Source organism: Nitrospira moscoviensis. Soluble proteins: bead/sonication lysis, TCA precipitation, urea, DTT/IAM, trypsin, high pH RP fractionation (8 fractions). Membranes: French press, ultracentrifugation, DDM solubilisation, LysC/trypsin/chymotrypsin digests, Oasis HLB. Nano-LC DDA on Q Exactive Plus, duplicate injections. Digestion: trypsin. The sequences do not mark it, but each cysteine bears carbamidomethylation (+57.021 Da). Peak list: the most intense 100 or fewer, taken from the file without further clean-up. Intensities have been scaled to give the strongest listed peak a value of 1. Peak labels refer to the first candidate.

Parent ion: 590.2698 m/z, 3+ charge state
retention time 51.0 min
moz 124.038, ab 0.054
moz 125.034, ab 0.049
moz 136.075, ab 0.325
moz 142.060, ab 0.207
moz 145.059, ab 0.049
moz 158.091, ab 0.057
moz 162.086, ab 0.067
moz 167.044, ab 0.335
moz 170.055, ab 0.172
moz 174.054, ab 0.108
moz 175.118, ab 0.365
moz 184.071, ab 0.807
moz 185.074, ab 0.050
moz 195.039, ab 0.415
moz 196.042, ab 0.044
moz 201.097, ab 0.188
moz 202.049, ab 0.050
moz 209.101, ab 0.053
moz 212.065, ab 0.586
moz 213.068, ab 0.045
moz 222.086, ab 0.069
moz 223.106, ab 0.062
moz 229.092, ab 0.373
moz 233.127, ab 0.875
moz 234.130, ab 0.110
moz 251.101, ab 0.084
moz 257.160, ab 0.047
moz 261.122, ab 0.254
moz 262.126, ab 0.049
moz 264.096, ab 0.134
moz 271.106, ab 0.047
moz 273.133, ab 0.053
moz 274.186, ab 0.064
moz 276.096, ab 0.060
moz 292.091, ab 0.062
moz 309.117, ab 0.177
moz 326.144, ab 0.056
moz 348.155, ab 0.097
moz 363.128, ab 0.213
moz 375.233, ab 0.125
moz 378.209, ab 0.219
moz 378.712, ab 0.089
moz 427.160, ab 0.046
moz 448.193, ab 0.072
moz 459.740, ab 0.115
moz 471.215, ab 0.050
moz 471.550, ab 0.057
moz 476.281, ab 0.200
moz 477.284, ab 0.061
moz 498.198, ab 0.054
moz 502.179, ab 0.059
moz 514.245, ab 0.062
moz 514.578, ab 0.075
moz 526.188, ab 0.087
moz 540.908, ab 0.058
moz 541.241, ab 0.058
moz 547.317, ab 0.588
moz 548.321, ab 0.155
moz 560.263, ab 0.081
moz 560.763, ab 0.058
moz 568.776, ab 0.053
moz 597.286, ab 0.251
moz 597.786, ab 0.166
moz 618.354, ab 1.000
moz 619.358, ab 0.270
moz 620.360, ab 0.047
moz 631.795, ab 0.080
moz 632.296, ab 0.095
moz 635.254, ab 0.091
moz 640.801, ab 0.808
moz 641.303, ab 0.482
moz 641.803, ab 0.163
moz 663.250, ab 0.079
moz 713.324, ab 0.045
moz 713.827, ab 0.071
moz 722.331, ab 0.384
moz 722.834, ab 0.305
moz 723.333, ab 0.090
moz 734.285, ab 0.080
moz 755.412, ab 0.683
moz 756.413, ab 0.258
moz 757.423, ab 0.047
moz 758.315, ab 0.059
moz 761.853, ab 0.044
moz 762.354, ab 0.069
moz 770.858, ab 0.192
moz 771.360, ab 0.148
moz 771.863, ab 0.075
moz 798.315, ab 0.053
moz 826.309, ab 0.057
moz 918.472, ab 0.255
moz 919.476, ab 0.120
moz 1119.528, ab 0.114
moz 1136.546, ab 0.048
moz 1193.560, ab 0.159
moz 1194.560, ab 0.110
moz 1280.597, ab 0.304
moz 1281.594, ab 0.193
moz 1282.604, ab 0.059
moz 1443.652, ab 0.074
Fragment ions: 618.354 [y6], 233.127 [internal-PY-28], 640.801 [y11^2], 755.412 [y7], 547.317 [y5], 212.065 [b2-17], 641.303 [y11^2 13C], 722.331 [y12^2], 229.092 [b2], 175.118 [y1], 136.075 [imm Y], 722.834 [y12^2 13C], 1280.597 [y11], 619.358 [y6 13C], 756.413 [y7 13C], 918.472 [y8], 261.122 [internal-PY], 597.286 [y10^2], 378.209 [y7^2], 363.128 [internal-SGW[Dioxidation]], 476.281 [y4], 1281.594 [y11 13C], 770.858 [y13^2], 201.097 [a2], 309.117 [b3-17], 597.786 [y10^2 13C], 641.803 [y11^2 13C2], 1193.560 [y10], 548.321 [y5 13C], 771.360 [y13^2 13C], 375.233 [y3], 919.476 [y8 13C], 459.740 [y8^2], 234.130 [internal-PY-28 13C], 1194.560 [y10 13C], 348.155 [internal-PYS], 632.296 [y11-18^2 13C], 723.333 [y12^2 13C2], 378.712 [y7^2 13C], 526.188 [internal-YSGW[Dioxidation]], 251.101 [internal-YS], 560.263 [y9-17^2], 631.795 [y11-18^2], 514.578 [y13^3 13C], 771.863 [y13^2 13C2], 1443.652 [y12], 713.827 [y12-18^2 13C], 762.354 [y13-18^2 13C], 274.186 [y2], 514.245 [y13^3], 223.106 [internal-YS-28], 477.284 [y4 13C], 276.096 [internal-GW[Dioxidation]], 1282.604 [y11 13C2], 560.763 [y9-17^2 13C], 158.091 [y1-17], 326.144 [b3], 209.101 [internal-HA], 568.776 [y9^2], 262.126 [internal-PY 13C], 145.059 [internal-SG], 1136.546 [y9], 757.423 [y7 13C2], 257.160 [y2-17], 620.360 [y6 13C2], 213.068 [b2-17 13C], 713.324 [y12-18^2], 761.853 [y13-18^2]
Suggested sequence: NNPYSGW[Dioxidation]YHAATTVR
Certainty: 90%
Other contenders: nothing close
Explained intensity: 78% | Bonds covered: 13 of 14 | Source protein: Uncharacterized protein (NITMOv2_4476, A0A0K2GIT2) | Neutral mass: 1767.788 Da | Residues whose order the peaks leave open: none